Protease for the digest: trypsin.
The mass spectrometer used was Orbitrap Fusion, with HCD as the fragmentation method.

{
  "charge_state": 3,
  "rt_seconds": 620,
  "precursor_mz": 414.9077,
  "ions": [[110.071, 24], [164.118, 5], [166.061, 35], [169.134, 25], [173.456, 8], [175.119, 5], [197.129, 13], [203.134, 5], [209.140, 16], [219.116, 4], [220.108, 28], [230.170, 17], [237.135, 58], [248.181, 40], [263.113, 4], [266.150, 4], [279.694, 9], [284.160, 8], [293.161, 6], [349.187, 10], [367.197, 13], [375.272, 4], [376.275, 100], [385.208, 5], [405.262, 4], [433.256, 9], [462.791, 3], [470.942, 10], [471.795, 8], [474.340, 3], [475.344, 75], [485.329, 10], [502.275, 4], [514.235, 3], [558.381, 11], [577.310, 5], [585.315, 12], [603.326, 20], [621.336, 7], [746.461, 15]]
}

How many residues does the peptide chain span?
The peptide has 9 residues.

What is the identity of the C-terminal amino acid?
Lysine, i.e. K.

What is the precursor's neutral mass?
1241.701 Da, obtained as 3 × (m/z − 1.00728).

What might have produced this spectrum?
VHPVSTM[+15.9949]VK[+229.1629]
Confidence in the match: 99%

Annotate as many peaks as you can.
110.071: immonium H; 169.134: int. PV-CO; 197.129: int. PV; 209.140: a2; 230.170: tag ion; 237.135: b2; 266.150: int. PVS-H2O; 284.160: int. PVS; 376.275: y1; 385.208: int. PVST; 405.262: a4; 433.256: b4; 475.344: y2; 502.275: b5-H2O; 558.381: y3-CH4SO; 603.326: b6-H2O; 621.336: b6; 746.461: y5-CH4SO

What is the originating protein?
L-lactate dehydrogenase C chain (LDHC, P07864), residues 270 to 278.

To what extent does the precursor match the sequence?
From the calculated m/z, 414.9074, an error of +0.6 ppm follows.

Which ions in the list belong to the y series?
y1 and y2.